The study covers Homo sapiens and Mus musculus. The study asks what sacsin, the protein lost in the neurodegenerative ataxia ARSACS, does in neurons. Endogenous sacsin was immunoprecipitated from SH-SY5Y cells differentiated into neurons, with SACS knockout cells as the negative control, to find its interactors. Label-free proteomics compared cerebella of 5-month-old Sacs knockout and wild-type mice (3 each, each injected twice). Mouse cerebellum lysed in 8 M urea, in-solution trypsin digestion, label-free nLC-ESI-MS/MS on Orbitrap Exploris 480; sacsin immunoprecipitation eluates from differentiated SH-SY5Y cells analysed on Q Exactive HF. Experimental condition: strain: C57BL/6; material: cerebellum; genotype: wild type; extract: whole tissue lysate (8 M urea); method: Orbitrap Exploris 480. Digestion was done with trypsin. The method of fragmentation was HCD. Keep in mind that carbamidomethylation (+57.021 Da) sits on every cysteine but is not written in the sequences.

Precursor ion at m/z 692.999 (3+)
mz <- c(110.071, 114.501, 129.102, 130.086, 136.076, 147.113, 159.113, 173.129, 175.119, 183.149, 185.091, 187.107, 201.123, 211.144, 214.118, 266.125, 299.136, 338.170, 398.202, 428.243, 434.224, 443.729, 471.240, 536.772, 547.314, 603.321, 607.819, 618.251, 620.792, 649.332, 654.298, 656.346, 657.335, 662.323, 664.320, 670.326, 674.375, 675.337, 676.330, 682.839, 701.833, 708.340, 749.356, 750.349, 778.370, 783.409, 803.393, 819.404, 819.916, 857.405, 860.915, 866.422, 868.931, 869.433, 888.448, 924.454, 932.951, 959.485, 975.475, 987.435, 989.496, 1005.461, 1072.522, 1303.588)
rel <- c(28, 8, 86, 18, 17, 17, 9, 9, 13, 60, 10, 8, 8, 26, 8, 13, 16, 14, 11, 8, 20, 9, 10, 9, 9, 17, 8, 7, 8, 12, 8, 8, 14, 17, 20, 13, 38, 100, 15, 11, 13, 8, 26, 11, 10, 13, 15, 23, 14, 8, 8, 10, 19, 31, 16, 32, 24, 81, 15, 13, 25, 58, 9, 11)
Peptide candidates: {"RIAFDAESDPSNVPGSGTEK": "99%"}
Modified residues: none | Calculated monoisotopic mass: 2075.9760 Da | Cleavages seen: 11 of 19 | Protein: Engulfment and cell motility protein 2 (Elmo2, Q8BHL5) | Organism: Mus musculus | Measured neutral mass: 2075.975 Da | Order not shown by the fragments: R1-D5, S8-D9, G15-S16, G17-E19
Peak annotations:
- 147.113: y1 +K
- 434.224: y4 +GTE
- 675.337: y7 +PGS
- 338.170: y7 2+
- 888.448: y9 +NV
- 975.475: y10 +S
- 1072.522: y11 +P
- 536.772: y11 2+
- 603.321: b5
- 674.375: b6 +A
- 803.393: b7 +E
- 1005.461: b9 +SD
- 1303.588: b12 +PSN
- 701.833: b13 2+ +V
- 750.349: b14 2+ +P
- 129.102: y1-H2O
- 130.086: y1-NH3
- 656.346: b6-H2O
- 657.335: b6-NH3
- 987.435: b9-H2O
- 299.136: int(PSN)
- 398.202: int(PSNV)